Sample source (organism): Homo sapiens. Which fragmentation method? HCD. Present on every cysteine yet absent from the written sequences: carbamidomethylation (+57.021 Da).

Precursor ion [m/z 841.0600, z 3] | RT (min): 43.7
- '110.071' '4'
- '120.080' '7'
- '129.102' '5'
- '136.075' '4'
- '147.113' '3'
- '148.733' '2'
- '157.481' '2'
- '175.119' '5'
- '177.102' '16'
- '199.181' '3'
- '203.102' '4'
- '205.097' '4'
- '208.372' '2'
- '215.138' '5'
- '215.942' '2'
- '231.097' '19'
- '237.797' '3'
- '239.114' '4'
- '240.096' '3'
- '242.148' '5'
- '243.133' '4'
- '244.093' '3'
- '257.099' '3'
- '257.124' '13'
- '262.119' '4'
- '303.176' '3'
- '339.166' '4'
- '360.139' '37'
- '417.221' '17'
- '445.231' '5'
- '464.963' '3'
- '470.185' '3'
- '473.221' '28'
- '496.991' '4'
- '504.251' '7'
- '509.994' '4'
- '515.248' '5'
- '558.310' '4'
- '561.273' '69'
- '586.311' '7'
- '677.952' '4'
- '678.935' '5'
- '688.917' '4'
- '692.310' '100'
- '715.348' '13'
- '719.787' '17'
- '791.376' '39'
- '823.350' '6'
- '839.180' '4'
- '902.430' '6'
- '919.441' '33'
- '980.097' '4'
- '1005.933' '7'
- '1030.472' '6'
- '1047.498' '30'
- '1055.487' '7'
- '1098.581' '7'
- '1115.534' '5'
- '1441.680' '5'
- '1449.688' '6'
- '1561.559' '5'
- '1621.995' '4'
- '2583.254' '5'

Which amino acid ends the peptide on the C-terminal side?
The residue is arginine (R).

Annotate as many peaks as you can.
{"y1 +R": 175.12, "y2 +Q": 303.18, "y4 +GG": 417.22, "y5 +S": 504.25, "y6 +G": 561.27, "y7 +M": 692.31, "y8 +V": 791.38, "y9 +Q": 919.44, "y10 +Q": 1047.50, "y14": 1449.69, "b2 +TE": 231.10, "b3 +E": 360.14, "b4 +I": 473.22, "b5 +I": 586.31, "b6 +E": 715.35, "y10-NH3": 1030.47, "y10-H2O(2+)": 515.25, "b10-NH3": 1055.49, "a2": 203.10, "a4": 445.23, "a5": 558.31, "internal EI-CO": 215.14, "internal IQ": 242.15, "internal EI": 243.13, "internal QQ": 257.12}

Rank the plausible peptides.
1. TEEIIEGNSVDSSIQQVMGSGGQR, 0.99

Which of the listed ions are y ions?
y1, y2, y4, y5, y6, y7, y8, y9, y10 and y14.